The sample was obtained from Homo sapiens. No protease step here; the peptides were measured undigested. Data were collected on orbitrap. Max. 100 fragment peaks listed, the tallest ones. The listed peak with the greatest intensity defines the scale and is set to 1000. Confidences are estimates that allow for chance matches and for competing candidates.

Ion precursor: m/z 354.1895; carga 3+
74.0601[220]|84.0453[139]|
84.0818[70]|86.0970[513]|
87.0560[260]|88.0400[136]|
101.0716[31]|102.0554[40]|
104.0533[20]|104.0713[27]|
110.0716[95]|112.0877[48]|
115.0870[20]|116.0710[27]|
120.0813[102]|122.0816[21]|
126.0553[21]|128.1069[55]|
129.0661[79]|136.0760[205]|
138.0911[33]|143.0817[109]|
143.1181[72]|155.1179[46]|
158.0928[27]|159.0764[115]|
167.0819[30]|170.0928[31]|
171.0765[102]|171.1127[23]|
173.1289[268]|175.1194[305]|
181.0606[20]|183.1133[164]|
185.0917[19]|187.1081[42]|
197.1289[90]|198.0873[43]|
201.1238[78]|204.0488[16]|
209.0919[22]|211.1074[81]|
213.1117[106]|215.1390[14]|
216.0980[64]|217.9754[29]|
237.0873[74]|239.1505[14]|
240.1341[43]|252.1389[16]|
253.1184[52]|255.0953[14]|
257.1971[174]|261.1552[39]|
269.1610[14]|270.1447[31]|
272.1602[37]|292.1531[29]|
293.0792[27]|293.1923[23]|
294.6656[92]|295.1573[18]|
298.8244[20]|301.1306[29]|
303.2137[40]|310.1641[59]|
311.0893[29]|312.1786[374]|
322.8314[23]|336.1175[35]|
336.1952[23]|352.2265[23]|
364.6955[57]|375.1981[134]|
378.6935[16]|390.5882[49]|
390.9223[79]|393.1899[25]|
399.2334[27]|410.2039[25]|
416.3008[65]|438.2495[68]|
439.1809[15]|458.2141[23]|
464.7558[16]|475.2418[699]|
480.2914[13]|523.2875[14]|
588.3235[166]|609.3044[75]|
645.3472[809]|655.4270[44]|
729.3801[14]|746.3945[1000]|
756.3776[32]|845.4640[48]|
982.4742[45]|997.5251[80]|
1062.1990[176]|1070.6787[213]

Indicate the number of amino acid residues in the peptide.
It contains 9 residues.

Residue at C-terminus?
Residue: arginine (R).

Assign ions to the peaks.
175.12 y(1) +R
312.18 y(2) +H
475.24 y(3) +Y
588.32 y(4) +L
294.67 y(4)(2+)
645.35 y(5) +G
746.39 y(6) +T
845.46 y(7) +V
216.10 b(2) +NT
158.09 y(1)-NH3
458.21 y(3)-NH3
364.70 y(6)-H2O(2+)
464.76 y(8)-H2O(2+)
198.09 b(2)-H2O
87.06 a(1)
143.12 GL-CO internal
159.08 TG internal
171.11 GL internal
173.13 TV-CO internal
183.11 TV-H2O internal
201.12 TV internal
272.16 TGL internal
301.13 YH internal
74.06 imm(T)
86.10 imm(L/I)
110.07 imm(H)
112.09 imm(R-NH3)
136.08 imm(Y)

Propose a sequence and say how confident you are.
* NTVTGLYHR (almost certain, 99%)

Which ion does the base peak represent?
At m/z 746.3945: y(6), corresponding to the last 6 residues (TGLYHR), charge 1+.

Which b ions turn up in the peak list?
b2.

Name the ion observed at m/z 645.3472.
m/z 645.3472 corresponds to y(5), i.e. the last 5 residues (GLYHR), charge 1+.